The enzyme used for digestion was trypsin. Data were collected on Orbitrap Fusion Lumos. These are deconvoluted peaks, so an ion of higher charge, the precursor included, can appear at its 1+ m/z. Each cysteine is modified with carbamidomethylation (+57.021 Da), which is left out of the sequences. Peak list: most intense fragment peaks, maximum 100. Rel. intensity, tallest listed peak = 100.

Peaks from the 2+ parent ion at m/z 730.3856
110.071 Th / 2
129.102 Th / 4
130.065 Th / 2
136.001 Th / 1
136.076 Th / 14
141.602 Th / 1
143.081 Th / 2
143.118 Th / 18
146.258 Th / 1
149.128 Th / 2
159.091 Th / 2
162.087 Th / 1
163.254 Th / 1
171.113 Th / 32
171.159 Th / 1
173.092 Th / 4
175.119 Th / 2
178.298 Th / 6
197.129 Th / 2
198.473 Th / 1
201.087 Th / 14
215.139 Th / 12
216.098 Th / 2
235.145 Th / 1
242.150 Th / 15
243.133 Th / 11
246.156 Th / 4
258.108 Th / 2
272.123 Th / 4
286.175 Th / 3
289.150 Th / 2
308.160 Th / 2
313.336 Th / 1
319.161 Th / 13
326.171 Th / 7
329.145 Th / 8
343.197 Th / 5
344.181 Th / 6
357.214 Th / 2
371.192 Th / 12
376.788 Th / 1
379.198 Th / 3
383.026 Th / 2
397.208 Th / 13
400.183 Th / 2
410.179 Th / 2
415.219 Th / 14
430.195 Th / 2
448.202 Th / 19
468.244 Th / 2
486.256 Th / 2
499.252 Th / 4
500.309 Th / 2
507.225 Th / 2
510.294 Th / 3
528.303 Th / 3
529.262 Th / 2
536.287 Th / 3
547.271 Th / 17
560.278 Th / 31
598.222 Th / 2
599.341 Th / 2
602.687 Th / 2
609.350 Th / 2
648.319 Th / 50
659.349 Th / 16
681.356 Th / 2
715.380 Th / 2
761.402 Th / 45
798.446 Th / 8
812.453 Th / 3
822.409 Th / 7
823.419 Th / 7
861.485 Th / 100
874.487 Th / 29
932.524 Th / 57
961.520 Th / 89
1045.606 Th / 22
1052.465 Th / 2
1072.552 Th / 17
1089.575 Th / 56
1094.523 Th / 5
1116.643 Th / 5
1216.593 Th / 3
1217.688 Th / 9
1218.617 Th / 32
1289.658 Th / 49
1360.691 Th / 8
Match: VAAEQSLITVEGDK
Estimated confidence: 99%
Formula: C62H106N16O24; Precursor mass error: +0.0 ppm; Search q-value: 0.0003; Precursor neutral mass: 1458.757 Da
Marked peaks:
m/z 129.102: y1-H2O
m/z 143.081: AA internal
m/z 143.118: a2
m/z 171.113: b2
m/z 173.092: AE-CO internal
m/z 197.129: IT-H2O internal
m/z 201.087: AE internal
m/z 215.139: IT internal
m/z 216.098: QS internal
m/z 242.150: b3
m/z 258.108: EQ internal
m/z 272.123: AAE internal
m/z 319.161: y3
m/z 329.145: AEQ internal
m/z 343.197: a4
m/z 371.192: b4
m/z 400.183: AAEQ internal
m/z 430.195: y4-H2O
m/z 448.202: y4
m/z 499.252: b5
m/z 529.262: y5-H2O
m/z 536.287: y10-H2O²⁺
m/z 547.271: y5
m/z 648.319: y6
m/z 681.356: b7-H2O
m/z 761.402: y7
m/z 812.453: b8
m/z 874.487: y8
m/z 961.520: y9
m/z 1072.552: y10-NH3
m/z 1089.575: y10
m/z 1218.617: y11
m/z 1289.658: y12
m/z 1360.691: y13